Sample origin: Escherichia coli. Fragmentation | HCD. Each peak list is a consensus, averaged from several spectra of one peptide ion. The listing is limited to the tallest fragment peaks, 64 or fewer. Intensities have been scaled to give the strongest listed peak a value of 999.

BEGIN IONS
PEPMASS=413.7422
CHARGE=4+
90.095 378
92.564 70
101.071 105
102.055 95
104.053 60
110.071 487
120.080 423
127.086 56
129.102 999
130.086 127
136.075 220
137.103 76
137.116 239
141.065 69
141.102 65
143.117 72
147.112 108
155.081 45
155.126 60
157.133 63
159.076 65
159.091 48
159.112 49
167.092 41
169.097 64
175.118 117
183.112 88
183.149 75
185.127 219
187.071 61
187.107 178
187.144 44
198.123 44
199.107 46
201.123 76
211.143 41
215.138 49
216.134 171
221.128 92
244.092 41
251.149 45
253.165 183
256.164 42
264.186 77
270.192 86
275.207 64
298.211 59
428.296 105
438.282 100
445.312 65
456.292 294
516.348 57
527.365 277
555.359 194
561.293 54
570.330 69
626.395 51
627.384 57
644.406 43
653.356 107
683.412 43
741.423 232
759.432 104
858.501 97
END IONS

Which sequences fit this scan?
- VSVADVSK(+8.01)VDQAGLKK 0.99

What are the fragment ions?
immonium Q 101.071, y1-H2O+ 129.102, y1-NH3+ 130.086, y1+ 147.112, a2+ 159.112, b2-H2O+ 169.097, b2+ 187.107, y2+ 275.207, y4+ 445.312, y5+ 516.348, y6-NH3+ 627.384, y6+ 644.406, y7-H2O+ 741.423, y7+ 759.432, y8+ 858.501